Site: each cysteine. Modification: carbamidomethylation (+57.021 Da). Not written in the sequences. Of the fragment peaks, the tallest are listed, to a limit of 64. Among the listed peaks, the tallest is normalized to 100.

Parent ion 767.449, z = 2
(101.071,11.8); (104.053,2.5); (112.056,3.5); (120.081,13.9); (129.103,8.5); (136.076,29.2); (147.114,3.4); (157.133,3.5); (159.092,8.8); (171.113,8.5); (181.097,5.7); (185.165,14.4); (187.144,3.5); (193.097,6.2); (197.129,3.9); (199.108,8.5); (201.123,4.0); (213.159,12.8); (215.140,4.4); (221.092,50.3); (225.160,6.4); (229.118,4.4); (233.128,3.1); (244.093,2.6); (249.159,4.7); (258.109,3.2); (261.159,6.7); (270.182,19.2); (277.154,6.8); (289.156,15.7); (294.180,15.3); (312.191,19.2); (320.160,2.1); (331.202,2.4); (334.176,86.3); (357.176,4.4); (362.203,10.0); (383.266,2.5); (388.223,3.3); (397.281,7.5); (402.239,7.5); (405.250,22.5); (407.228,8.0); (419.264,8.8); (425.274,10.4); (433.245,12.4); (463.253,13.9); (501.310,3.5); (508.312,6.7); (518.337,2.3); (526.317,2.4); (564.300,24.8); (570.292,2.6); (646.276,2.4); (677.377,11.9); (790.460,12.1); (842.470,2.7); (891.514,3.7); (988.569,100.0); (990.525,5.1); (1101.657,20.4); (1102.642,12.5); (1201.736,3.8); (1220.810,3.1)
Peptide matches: {"YGLVLPTLLTTSQK": "99%"}
Chemical formula: C71H120N16O21; Intensity explained: 75%; Bonds covered: 11 of 13; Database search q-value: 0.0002; Neutral mass: 1532.883 Da; Stretches of unproven order: Y1-G2, S12-Q13
Labelled peaks: immonium Q at 101.071, y1-H2O+ at 129.103, immonium Y at 136.076, y1+ at 147.114, GL internal at 171.113, PT-H2O internal at 181.097, LV-CO internal at 185.165, TL-CO internal at 187.144, a2+ at 193.097, TL-H2O internal at 197.129, PT internal at 199.108, LV internal at 213.159, TL internal at 215.140, b2+ at 221.092, GLV internal at 270.182, LPT-H2O internal at 294.180, LPT internal at 312.191, b3+ at 334.176, y3+ at 362.203, GLVL internal at 383.266, a4+ at 405.250, LPTL internal at 425.274, b4+ at 433.245, y4+ at 463.253, y5+ at 564.300, y6+ at 677.377, y7+ at 790.460, y8+ at 891.514, y9+ at 988.569, y10+ at 1101.657

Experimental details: Experimental condition: organism: Treponema pedis; material: cell pellet. The protease here was trypsin. The data come from Q Exactive.